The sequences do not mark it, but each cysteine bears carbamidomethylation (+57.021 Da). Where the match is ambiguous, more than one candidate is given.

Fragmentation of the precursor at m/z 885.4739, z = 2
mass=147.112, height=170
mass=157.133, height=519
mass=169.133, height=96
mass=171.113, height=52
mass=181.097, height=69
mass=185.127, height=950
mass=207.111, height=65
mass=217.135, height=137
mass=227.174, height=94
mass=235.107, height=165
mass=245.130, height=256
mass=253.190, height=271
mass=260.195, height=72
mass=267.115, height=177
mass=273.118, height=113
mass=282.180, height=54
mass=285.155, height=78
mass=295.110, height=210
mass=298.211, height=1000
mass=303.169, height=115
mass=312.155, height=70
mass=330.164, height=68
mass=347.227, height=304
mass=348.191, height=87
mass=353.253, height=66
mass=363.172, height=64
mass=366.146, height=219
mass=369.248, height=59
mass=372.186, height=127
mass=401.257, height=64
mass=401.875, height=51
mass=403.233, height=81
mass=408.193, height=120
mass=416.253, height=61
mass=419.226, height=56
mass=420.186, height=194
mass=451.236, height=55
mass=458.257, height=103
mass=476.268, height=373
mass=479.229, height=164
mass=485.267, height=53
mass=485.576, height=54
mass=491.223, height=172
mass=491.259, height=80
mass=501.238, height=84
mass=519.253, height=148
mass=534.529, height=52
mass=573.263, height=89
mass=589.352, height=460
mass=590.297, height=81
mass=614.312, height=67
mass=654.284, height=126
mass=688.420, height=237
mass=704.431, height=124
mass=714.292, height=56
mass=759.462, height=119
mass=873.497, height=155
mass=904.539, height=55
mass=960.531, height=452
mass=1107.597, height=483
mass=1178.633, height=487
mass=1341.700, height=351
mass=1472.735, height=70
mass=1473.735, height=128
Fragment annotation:
  147.112 y1+
  260.195 y2+
  347.227 y3+
  476.268 y4+
  589.352 y5+
  688.420 y6+
  759.462 y7+
  873.497 y8+
  960.531 y9+
  1107.597 y10+
  1178.633 y11+
  1341.700 y12+
  1472.735 y13+
  185.127 b2+
  298.211 b3+
  458.257 y4-H2O+
  157.133 a2+
  171.113 int AV
  207.111 int YA-CO
  217.135 int LM-CO
  227.174 int LL
  235.107 int YA
  245.130 int LM
  267.115 int MY-CO
  273.118 int SNA
  285.155 int NAV
  295.110 int MY
  312.155 int IES-H2O
  330.164 int IES
  366.146 int MYA
  372.186 int SNAV
  408.193 int LMY
  420.186 int AFSN
  479.229 int LMYA
Interpretation: ALLMYAFSNAVIESIK - confident, 99%
Modified residues: none; Calculated monoisotopic mass: 1768.9433 Da; Precursor error: -5.7 ppm; Matched intensity: 77%; Bond coverage: 14 of 15; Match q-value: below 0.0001; Source protein: FeS assembly protein SufD (Fjoh_1180, A5FKQ4); Protein positions: 399-414; Species: Flavobacterium johnsoniae; Observed mass: 1768.933 Da; Order not fixed by the main ion series: A1-L2

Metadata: The sample analysed here came from Flavobacterium johnsoniae UW101. The study characterises the O-glycoproteome of the gliding Bacteroidota bacterium Flavobacterium johnsoniae, identifying glycosylation sites and the major glycan structure. Cells were fractionated into membrane (cell envelope), soluble and culture fluid fractions. Each fraction was separated by SDS-PAGE into 12 bands and analysed. Sample conditions: strain: UW101; material: soluble fraction; extract: SDS-PAGE gel bands, trypsin digest. Enzymatic digestion was performed using trypsin. The instrument was Orbitrap Fusion Lumos.